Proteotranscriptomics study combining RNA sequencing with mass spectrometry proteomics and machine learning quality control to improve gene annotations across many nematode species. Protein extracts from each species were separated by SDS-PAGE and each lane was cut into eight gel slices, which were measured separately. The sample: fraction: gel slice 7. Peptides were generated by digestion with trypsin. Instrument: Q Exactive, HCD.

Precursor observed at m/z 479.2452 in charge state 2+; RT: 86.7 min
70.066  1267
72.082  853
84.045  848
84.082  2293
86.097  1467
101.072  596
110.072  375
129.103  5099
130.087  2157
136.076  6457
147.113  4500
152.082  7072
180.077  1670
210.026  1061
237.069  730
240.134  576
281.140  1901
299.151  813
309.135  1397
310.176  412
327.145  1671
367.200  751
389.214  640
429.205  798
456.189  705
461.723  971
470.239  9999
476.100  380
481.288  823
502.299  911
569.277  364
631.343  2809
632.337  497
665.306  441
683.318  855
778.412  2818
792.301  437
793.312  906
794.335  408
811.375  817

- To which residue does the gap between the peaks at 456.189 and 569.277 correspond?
  The separation is 113.088, consistent with leucine or isoleucine (L/I) at residue mass 113.084.

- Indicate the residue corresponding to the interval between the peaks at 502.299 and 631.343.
  The step is 129.044; glutamate (E) has residue mass 129.043 and matches it.

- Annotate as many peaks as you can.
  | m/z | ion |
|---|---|
| 147.113 | y1 |
| 389.214 | y4 |
| 502.299 | y5 |
| 631.343 | y6 |
| 778.412 | y7 |
| 180.077 | b1 |
| 327.145 | b2 |
| 456.189 | b3 |
| 569.277 | b4 |
| 683.318 | b6 |
| 811.375 | b7 |
| 129.103 | y1-H2O |
| 130.087 | y1-NH3 |
| 309.135 | b2-H2O |
| 665.306 | b6-H2O |
| 152.082 | a1 |
| 299.151 | a2 |
| 470.239 | precursor-H2O(2+) |
| 84.045 | Imm-E-H2O |
| 84.082 | Imm-K-NH3 |
| 86.097 | Imm-L/I |
| 101.072 | Imm-Q |
| 110.072 | Imm-H |

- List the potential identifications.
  {"[Acetyl]-HFELGGQK": 0.85}

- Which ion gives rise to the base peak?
  The ion precursor-H2O(2+) gives the peak at m/z 470.239; it corresponds to the whole peptide after loss of water.

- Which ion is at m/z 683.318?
  mz=683.318; ion=b6; description=the first 6 residues (HFELGG), charge 1+